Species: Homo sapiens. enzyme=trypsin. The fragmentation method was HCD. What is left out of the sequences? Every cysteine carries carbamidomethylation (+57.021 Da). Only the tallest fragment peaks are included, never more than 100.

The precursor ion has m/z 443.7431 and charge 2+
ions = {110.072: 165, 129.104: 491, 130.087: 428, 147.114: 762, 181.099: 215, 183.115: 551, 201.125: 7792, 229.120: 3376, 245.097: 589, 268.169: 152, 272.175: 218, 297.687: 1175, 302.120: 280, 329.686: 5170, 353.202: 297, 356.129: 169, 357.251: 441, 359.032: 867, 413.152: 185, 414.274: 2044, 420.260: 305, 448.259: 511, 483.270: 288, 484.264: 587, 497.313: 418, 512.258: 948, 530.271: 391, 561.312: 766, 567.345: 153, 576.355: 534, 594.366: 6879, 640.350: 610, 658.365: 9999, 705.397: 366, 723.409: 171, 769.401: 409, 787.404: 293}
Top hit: VEPM[Oxidation]GPLK
Reliability: 0.99
Close rivals: none found
Mods: oxidation on M4 | Elemental formula: C39H67N9O12S | Mass error: +9.8 ppm | Explained intensity: 87% | Species: Homo sapiens | Measured neutral mass: 885.472 Da
Interpreted peaks: y6 = 658.365, a2 = 201.125, y6-CH4SO = 594.366, y6++ = 329.686, b2 = 229.120, y4 = 414.274, y6-CH4SO++ = 297.687, int PM[Oxidation]GPL = 512.258, y5 = 561.312, y1 = 147.114, int PM[Oxidation] = 245.097, y1-H2O = 129.104, y3 = 357.251, y1-NH3 = 130.087, y5-CH4SO = 497.313, y7-H2O = 769.401, y7 = 787.404, int PM[Oxidation]G = 302.120, y7-CH4SO = 723.409, int GPL = 268.169